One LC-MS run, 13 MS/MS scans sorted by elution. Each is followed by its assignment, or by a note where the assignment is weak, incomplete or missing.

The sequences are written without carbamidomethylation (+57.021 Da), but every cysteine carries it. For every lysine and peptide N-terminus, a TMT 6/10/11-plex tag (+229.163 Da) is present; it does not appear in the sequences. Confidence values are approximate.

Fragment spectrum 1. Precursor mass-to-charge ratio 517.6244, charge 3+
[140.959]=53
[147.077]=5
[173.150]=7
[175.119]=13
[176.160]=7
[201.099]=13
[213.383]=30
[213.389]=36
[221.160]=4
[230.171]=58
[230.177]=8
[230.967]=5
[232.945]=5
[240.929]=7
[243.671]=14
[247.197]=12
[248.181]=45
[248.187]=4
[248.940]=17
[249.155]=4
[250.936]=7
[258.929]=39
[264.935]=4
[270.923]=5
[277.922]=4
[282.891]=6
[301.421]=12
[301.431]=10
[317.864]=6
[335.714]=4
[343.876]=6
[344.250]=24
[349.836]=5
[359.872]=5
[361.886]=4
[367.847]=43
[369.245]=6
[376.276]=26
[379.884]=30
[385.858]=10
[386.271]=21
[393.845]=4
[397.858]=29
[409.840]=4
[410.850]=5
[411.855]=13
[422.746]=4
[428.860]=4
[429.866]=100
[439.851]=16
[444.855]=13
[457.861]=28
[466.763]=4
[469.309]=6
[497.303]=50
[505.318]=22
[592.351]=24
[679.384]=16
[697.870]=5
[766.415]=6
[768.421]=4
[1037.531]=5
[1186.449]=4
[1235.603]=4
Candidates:
1) RQPSSSSSEK | 98%
Chemical formula: C58[13C]8H113N17[15N]2O23; From protein: Voltage-dependent N-type calcium channel subunit alpha-1B (Cacna1b, O55017); Organism: Mus musculus; Precursor neutral mass: 1549.851 Da
Fragment annotation:
230.17 cleaved tag
249.16 b2-NH3(2+)
376.28 y1
386.27 b1
497.30 b2-NH3
505.32 y2
592.35 y3
679.38 y4
766.42 y5
768.42 b5-NH3
1037.53 y8

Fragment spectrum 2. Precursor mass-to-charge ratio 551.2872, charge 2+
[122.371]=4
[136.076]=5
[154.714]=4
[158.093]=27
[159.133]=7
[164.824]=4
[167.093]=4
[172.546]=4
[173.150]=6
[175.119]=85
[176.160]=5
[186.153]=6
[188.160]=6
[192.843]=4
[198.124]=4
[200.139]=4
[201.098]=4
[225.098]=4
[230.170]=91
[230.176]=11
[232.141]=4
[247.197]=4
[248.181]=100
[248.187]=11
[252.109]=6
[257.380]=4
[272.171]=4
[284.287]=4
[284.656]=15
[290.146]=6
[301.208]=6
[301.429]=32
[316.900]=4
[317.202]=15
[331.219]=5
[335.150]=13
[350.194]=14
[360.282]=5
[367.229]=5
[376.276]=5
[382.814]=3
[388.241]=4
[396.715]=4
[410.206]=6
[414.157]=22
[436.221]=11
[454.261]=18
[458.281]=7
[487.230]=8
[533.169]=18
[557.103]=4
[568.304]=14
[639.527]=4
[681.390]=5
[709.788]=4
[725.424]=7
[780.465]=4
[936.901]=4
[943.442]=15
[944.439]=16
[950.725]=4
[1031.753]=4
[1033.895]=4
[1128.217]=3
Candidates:
1) SHNLMDR | 85%
2) none of these | 15%
Chemical formula: C42[13C]4H77N14[15N]O14S; From protein: Zinc finger CCCH-type antiviral protein 1 (Zc3hav1, Q3UPF5); Organism: Mus musculus; Precursor neutral mass: 1100.560 Da
Fragment annotation:
158.09 y1-NH3
175.12 y1
230.17 cleaved tag
290.15 y2
317.20 b1
454.26 b2
568.30 b3
681.39 b4

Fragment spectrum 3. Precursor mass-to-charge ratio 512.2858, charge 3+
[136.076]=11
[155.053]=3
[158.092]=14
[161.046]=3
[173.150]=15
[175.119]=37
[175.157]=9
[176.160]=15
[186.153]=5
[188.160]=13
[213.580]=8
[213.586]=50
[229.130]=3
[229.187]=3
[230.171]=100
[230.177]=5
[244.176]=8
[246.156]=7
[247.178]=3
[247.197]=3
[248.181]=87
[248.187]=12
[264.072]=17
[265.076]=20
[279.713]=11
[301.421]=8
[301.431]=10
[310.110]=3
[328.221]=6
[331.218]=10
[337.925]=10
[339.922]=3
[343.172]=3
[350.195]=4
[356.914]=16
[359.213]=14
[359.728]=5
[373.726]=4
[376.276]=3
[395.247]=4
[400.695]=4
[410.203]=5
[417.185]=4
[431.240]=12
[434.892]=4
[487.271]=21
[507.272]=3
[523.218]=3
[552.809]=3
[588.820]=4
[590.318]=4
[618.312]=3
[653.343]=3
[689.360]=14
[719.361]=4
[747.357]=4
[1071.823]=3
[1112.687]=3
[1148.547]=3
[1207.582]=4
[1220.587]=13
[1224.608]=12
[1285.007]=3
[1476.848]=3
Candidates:
1) EQMEKANAR | 95%
Chemical formula: C58[13C]8H113N17[15N]2O20S; From protein: Myosin-10 (Myh10, Q61879); Organism: Mus musculus; Precursor neutral mass: 1533.836 Da
Fragment annotation:
158.09 y1-NH3
175.12 y1
229.13 y2-NH3
230.17 cleaved tag
246.16 y2
331.22 a1
343.17 y3-NH3
350.20 y7(3+)
359.21 b1
431.24 y4
487.27 b2
552.81 b5(2+)
588.82 y8(2+)
590.32 a3
618.31 b3
719.36 a4
747.36 b4

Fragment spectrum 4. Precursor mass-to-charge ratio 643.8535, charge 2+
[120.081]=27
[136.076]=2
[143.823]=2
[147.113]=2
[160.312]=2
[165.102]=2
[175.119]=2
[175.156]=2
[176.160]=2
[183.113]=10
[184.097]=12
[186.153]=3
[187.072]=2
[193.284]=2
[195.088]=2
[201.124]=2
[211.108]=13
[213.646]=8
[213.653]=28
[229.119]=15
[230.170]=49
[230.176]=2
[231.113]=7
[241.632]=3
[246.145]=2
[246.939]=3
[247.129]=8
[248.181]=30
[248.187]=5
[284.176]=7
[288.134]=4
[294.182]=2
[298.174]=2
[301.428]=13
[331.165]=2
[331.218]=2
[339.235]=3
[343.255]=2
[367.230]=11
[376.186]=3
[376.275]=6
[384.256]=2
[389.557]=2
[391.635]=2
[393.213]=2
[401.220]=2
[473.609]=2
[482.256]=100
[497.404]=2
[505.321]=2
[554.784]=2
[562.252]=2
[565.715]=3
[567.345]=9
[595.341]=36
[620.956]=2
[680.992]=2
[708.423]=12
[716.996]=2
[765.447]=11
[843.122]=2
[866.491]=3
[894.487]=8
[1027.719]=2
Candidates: none found
Precursor neutral mass: 1285.692 Da

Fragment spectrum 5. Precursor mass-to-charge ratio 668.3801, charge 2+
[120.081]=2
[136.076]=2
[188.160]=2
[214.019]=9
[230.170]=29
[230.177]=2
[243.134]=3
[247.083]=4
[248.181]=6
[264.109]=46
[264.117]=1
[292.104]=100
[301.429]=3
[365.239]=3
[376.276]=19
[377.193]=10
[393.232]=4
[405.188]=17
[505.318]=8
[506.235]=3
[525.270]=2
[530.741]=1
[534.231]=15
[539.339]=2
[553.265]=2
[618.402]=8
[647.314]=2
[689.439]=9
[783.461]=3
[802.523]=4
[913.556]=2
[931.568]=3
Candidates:
1) ENSSALEK | 80%
2) none of these | 20%
Precursor neutral mass: 1334.746 Da
Fragment annotation:
230.17 cleaved tag
376.28 y1
505.32 y2
618.40 y3
647.31 b4
689.44 y4

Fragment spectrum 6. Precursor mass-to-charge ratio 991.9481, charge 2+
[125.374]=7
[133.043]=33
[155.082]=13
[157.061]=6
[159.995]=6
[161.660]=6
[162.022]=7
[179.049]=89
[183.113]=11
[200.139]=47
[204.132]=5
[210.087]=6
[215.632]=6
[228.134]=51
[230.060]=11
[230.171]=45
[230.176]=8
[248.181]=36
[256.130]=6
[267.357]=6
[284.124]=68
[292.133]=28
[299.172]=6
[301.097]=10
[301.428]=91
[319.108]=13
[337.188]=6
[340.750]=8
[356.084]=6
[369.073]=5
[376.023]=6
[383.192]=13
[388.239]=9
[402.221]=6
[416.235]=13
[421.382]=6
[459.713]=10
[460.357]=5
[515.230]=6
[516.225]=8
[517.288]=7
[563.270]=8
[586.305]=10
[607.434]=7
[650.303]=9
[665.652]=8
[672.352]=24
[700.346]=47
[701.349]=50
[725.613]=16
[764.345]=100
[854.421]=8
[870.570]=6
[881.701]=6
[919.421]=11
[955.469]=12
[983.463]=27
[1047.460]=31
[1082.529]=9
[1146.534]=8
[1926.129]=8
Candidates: no reliable match
Precursor neutral mass: 1981.882 Da

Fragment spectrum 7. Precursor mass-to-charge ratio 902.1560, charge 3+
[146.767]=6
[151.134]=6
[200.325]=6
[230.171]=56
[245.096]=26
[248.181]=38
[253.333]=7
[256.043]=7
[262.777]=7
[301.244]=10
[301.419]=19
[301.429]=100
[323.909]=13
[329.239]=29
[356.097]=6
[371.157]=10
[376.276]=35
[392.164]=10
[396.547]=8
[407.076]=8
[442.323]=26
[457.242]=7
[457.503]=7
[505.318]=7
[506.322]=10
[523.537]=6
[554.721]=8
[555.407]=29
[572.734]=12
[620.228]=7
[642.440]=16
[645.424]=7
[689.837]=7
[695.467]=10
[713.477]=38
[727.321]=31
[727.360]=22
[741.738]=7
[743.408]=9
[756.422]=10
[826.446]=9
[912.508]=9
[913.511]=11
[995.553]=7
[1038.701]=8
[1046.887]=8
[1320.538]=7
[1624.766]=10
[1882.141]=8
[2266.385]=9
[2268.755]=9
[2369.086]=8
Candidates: unidentified
Precursor neutral mass: 2703.446 Da

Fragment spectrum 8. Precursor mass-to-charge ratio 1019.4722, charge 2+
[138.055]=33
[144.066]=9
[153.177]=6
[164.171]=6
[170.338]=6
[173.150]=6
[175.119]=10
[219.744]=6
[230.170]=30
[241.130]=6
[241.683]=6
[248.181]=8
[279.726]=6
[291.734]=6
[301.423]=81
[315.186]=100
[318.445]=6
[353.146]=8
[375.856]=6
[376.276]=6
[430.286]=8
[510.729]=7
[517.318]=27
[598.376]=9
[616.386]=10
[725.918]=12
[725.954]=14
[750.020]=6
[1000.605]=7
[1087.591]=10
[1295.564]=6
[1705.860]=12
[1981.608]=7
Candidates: not identified
Precursor neutral mass: 2036.930 Da

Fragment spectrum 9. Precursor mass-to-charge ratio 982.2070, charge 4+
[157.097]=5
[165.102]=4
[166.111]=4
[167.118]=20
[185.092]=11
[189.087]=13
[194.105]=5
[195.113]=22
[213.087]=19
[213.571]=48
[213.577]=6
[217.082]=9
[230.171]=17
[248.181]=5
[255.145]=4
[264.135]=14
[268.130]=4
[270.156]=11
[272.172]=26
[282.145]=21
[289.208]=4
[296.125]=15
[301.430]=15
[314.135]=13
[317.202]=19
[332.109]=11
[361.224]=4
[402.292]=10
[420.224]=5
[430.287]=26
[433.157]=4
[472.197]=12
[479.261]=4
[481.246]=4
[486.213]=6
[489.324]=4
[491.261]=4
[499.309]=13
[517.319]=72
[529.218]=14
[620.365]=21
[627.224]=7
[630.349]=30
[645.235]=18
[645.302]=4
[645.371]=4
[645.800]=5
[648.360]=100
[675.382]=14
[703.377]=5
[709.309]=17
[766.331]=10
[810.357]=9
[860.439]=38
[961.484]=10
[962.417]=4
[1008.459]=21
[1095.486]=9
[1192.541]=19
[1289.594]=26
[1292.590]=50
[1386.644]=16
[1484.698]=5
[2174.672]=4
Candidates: unassigned
Precursor neutral mass: 3924.799 Da

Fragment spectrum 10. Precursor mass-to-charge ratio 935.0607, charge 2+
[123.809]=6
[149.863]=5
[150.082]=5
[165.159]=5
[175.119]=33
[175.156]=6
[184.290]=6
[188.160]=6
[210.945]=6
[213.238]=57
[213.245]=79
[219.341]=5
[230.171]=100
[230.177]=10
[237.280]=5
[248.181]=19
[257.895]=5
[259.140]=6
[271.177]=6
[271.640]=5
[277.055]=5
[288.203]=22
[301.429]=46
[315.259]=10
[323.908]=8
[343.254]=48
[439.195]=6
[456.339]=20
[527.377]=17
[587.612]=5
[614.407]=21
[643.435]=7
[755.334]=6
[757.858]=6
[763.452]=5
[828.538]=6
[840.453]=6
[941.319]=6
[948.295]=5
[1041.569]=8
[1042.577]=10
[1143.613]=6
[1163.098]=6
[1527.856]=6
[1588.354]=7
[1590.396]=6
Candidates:
1) LLASITPSPSGQSIIR | 85%
2) none of these | 15%
Chemical formula: C80[13C]4H146N21[15N]O25; From protein: Protein sprouty homolog 3 (Spry3, Q3UUD2); Organism: Mus musculus; Precursor neutral mass: 1868.107 Da
Fragment annotation:
175.12 y1
230.17 cleaved tag
271.18 y2-NH3
288.20 y2
315.26 a1
343.25 b1
456.34 b2
527.38 b3
614.41 b4
828.54 b6
840.45 y8-NH3
1041.57 y10
1042.58 y10 13C

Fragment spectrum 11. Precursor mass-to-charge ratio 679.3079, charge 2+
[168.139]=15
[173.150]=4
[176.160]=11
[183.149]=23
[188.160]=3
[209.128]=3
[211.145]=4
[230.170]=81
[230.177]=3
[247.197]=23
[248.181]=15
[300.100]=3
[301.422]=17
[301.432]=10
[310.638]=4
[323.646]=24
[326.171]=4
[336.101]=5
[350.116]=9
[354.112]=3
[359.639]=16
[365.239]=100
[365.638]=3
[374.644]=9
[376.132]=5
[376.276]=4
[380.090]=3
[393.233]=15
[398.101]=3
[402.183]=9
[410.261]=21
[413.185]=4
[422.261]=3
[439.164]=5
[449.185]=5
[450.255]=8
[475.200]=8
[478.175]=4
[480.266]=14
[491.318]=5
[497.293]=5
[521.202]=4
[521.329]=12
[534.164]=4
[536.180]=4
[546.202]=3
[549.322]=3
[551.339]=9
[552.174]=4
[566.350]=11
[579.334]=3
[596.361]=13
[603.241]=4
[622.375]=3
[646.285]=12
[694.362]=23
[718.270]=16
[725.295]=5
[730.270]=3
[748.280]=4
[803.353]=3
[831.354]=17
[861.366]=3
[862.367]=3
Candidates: unassigned
Precursor neutral mass: 1356.601 Da

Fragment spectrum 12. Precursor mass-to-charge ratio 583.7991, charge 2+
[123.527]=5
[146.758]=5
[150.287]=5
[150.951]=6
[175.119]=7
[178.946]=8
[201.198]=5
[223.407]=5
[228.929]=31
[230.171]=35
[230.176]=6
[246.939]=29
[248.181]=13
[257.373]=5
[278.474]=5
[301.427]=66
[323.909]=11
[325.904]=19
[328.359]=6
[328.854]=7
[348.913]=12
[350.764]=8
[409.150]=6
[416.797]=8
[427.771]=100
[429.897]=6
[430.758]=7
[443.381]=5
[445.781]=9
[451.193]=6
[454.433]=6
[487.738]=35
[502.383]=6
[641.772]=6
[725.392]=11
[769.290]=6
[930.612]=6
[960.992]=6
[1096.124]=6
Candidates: no confident match
Precursor neutral mass: 1165.584 Da

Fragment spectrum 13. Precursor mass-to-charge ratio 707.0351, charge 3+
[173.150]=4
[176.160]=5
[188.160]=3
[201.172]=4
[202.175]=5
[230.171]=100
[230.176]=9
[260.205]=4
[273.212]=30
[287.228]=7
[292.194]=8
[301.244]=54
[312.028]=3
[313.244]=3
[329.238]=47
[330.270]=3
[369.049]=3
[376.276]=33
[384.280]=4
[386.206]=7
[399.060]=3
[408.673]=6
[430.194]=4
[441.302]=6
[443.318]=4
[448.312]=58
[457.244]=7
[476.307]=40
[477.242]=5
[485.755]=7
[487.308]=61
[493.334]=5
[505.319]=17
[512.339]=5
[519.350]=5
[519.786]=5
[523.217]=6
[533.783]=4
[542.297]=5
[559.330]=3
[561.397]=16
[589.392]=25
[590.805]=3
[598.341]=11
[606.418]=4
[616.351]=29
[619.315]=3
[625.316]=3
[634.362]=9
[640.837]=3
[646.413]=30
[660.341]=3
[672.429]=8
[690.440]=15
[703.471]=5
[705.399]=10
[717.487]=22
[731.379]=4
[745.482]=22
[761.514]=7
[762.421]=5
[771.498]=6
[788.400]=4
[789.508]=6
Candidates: unidentified
Precursor neutral mass: 2118.083 Da

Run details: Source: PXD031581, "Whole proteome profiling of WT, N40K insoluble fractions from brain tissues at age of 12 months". Sample from Mus musculus. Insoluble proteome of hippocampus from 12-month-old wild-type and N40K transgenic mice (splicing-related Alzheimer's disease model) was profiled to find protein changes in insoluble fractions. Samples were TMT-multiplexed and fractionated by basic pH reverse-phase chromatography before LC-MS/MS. Sample conditions: run type: fraction series; material: hippocampus; time: 12 months of age; extract: RIPA-insoluble fraction (8 M urea, 2% SDS); tmt mix: wild type and N40K transgenic; fraction: 34. Proteins were subjected to digestion with trypsin. Recorded with HCD fragmentation (instrument: Q Exactive HF).